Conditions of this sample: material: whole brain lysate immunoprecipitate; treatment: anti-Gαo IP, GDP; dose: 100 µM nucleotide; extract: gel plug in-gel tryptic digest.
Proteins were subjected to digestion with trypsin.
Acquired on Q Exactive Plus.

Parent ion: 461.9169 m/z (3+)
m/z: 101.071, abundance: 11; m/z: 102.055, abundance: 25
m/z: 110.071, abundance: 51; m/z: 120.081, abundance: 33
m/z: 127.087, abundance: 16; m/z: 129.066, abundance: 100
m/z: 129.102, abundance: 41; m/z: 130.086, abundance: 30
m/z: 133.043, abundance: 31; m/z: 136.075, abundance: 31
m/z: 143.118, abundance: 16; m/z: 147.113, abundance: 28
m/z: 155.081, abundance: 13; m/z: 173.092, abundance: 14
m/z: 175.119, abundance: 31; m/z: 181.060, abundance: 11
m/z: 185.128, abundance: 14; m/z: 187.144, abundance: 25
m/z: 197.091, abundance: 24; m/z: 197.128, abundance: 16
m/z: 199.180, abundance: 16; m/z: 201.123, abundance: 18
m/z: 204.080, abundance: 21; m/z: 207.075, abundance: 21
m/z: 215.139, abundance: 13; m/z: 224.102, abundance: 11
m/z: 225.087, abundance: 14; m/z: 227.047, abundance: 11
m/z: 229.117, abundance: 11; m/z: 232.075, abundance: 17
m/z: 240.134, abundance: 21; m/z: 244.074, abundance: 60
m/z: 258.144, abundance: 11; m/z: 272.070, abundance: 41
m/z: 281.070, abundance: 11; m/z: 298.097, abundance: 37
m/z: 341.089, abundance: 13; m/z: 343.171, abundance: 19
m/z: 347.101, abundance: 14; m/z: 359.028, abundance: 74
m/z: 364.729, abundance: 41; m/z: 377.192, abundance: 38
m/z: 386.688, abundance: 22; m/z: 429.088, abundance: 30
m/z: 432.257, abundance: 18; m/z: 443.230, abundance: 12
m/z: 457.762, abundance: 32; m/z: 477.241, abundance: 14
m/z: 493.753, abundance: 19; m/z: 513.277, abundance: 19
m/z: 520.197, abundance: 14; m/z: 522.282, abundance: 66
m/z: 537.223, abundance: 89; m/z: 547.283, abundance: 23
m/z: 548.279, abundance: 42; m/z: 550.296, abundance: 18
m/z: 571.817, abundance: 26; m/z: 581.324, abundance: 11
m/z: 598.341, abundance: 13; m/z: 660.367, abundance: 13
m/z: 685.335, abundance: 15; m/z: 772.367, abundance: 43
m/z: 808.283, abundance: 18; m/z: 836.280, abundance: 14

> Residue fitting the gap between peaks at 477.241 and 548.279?
The residue mass of alanine (A) is 71.037, which matches the gap of 71.038.

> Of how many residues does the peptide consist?
Residues: 13.

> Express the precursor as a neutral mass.
Subtract 1.00728 from the m/z and multiply the result by 3: 1382.729 Da.

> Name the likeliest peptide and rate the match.
NGILTISHATSNR
Posterior probability: 99%
Lower-ranked matches: none in contention

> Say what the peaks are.
ion	m/z
y1	175.119
y4	477.241
y5	548.279
y6	685.335
y6^2	343.171
y7	772.367
y7^2	386.688
y8^2	443.230
y9^2	493.753
y10^2	550.296
immonium H	110.071

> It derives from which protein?
Arf-GAP with SH3 domain, ANK repeat and PH domain-containing protein 1 (Asap1, Q9QWY8), residues 366 to 378.

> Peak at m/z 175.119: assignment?
Peak m/z 175.119 -> y1: the last residue (R), charge 1+.

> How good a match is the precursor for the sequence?
Expected m/z 461.9162; deviation +1.6 ppm.